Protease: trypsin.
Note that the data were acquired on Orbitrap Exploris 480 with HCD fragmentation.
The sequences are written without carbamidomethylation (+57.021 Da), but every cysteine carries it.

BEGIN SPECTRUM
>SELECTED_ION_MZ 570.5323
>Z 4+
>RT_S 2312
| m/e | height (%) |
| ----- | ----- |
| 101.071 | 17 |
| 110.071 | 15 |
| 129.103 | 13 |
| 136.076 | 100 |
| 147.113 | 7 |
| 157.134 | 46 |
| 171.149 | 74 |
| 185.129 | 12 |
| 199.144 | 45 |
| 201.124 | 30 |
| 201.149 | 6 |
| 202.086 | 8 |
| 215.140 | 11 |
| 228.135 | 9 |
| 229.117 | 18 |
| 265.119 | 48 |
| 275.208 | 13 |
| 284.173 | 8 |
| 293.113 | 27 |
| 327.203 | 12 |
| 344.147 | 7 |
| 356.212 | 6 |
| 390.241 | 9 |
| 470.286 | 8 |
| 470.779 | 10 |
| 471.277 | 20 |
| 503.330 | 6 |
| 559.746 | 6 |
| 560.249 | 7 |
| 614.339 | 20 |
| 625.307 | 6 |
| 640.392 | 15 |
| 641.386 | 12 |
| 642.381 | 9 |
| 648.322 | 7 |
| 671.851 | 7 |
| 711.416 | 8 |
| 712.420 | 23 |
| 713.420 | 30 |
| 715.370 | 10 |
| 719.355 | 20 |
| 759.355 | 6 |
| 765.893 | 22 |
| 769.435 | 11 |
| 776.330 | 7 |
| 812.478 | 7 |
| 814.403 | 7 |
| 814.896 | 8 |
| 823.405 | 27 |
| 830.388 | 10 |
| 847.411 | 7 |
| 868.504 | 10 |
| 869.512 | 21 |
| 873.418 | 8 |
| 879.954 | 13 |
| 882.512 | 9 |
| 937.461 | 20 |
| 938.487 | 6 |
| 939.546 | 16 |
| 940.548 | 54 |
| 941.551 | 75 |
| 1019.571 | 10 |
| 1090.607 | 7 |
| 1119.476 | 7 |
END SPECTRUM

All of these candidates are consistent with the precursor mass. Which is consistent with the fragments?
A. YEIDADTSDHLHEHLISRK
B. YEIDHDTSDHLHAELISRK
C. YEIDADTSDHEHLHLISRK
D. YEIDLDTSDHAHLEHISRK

The answer is D, YEIDLDTSDHAHLEHISRK.

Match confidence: 99%
Interpreted peaks:
imm. H: 110.071
y1-H2O+: 129.103
imm. Y: 136.076
y1+: 147.113
a2+: 265.119
b2+: 293.113
int(DLD): 344.147
y3+: 390.241
y4+: 503.330
y10++: 614.339
y16+++: 625.307
y5+: 640.392
y11++: 671.851
y12++: 715.370
y13++: 765.893
y6+: 769.435
y14-H2O++: 814.403
y14-NH3++: 814.896
y14++: 823.405
y15++: 879.954
y7+: 882.512
y16++: 937.461
y8+: 1019.571
y9+: 1090.607